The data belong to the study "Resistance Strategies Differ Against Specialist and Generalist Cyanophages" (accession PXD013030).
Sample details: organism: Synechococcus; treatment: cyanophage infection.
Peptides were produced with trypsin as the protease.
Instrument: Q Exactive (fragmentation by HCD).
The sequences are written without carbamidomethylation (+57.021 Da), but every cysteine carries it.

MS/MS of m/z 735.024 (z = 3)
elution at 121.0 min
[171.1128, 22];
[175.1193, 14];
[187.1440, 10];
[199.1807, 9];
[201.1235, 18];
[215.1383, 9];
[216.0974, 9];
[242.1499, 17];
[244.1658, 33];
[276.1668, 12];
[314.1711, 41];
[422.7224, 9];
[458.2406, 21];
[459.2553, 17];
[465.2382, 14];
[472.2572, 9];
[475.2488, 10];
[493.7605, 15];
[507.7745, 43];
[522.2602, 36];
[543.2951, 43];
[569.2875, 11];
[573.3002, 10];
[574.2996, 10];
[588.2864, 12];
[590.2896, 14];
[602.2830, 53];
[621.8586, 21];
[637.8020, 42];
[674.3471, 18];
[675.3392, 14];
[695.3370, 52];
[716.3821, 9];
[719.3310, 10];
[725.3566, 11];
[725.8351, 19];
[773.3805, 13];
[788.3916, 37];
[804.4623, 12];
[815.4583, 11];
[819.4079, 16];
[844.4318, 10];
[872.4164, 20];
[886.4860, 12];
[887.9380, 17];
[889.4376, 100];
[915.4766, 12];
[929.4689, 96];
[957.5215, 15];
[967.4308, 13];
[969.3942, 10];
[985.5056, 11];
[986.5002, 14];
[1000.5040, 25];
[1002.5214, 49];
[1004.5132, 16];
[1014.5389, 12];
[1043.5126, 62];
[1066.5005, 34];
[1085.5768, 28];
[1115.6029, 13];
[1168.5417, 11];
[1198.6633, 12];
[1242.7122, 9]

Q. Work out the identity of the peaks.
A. [(929.4689, "y9"), (602.2830, "b11++"), (637.8020, "b12++"), (314.1711, "LEA internal"), (1066.5005, "b10"), (1000.5040, "y10"), (458.2406, "y4-H2O"), (201.1235, "a2"), (887.9380, "y17++"), (819.4079, "y16++"), (175.1193, "y1"), (465.2382, "y9++"), (590.2896, "y6"), (967.4308, "b9"), (276.1668, "y2"), (569.2875, "y11++"), (719.3310, "y7")]

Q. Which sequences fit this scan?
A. DLEAHGCLAVHAPLEGGAETR
Posterior probability: 99%

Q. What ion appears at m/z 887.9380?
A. What appears at m/z 887.9380 is y17++, namely the last 17 residues (HGCLAVHAPLEGGAETR), charge 2+.

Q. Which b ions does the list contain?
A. b9, b10, b11 and b12.